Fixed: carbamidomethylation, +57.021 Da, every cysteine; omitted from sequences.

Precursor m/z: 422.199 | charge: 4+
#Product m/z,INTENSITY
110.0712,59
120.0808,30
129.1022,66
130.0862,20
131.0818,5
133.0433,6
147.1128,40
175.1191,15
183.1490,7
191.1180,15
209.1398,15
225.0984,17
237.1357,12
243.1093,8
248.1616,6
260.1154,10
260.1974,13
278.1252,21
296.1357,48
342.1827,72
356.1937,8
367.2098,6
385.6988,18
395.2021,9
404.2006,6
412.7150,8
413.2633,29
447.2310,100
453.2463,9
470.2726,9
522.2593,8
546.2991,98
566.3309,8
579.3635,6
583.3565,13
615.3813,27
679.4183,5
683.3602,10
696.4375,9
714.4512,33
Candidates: none found
Several fragments fit a peptide of similar m/z: KVNQILK [z=2] - y1 147.11, y2 260.20, b4 470.27, b5 583.36, y5 615.38, b6 696.44, y6 714.45

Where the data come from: Enzyme: trypsin. Mass spectrometer Orbitrap Exploris 480, fragmentation HCD.